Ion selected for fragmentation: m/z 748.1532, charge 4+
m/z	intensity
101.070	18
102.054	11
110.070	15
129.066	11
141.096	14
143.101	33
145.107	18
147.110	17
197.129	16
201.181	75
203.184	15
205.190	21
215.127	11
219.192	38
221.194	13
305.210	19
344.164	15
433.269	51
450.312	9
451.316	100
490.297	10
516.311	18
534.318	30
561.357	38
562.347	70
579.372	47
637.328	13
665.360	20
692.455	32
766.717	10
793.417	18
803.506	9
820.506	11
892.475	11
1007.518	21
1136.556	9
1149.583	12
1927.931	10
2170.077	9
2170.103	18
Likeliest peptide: (+304.21)-QTMQVDEHARPQTTLEQLQK(+304.21) (firm, 99%)
Mass error: -2.5 ppm
Share of listed intensity explained: 59%
Bonds covered: 12 of 19
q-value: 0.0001
Protein: 3-ketoacyl-CoA thiolase, mitochondrial (ACAA2, P42765)
Location: 215-234
Precursor neutral mass: 2988.584 Da
Labelled peaks:
mz,ion
101.070,imm Q
102.054,imm E
110.070,imm H
305.210,tag ion
433.269,b1
451.316,y1
516.311,b2-H2O
534.318,b2
562.347,y2-NH3
579.372,y2
665.360,b3
692.455,y3
766.717,b17³⁺
793.417,b4
803.506,y4-NH3
820.506,y4
892.475,b5
1007.518,b6
1136.556,b7
1149.583,b17²⁺
1927.931,b14
2170.077,b16

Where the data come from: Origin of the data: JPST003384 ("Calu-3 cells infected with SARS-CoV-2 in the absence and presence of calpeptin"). Biological source: Homo sapiens. Recorded for this sample: strain: Calu-3; material: cells. The protease here was trypsin. These spectra were measured on TripleTOF 5600.